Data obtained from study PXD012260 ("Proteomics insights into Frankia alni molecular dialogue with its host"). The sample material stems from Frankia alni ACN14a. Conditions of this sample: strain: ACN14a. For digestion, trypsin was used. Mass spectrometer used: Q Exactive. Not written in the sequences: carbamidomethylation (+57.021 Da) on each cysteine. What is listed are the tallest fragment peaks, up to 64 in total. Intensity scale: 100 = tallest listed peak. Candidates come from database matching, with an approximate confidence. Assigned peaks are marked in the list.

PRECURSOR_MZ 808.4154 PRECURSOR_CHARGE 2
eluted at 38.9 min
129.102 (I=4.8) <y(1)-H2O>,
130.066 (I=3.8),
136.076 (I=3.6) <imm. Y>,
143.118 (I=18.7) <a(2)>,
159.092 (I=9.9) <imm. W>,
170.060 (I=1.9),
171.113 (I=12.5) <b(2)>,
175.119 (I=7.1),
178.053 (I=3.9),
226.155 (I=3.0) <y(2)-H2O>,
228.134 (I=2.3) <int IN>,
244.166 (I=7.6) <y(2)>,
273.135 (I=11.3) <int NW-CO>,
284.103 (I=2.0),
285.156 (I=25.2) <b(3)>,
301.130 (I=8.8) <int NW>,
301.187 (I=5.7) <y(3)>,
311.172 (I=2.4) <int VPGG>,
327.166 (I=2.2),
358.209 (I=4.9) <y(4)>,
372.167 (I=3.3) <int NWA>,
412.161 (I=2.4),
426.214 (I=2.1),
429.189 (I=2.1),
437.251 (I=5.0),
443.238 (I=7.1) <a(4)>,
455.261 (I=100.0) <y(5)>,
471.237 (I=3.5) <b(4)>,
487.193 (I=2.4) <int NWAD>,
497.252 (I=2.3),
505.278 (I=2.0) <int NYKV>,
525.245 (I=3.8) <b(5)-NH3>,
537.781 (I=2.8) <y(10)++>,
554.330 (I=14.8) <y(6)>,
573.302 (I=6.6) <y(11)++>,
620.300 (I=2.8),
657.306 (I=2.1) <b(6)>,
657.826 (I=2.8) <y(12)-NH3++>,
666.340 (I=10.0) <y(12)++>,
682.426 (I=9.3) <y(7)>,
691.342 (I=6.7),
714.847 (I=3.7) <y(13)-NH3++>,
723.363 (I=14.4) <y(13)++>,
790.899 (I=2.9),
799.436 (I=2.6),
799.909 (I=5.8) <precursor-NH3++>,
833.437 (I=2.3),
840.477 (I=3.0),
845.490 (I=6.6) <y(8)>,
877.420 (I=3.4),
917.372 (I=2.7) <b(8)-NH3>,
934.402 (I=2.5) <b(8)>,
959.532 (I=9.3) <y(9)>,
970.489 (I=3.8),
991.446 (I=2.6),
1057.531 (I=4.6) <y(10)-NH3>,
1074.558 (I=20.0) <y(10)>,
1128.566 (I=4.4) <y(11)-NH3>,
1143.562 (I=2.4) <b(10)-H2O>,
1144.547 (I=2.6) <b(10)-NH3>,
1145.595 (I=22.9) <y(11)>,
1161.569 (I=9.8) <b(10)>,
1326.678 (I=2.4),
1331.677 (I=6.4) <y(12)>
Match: GINWADNYKVPGGPK
Estimated probability: 99%
Modified residues: none; Formula: C74H110N20O21; Calculated monoisotopic mass: 1614.8154 Da; Mass error: +0.5 ppm; Cleavages seen: 12 of 14; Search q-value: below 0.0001; Organism: Frankia alni; Stretches of unproven order: G1-I2, P14-K15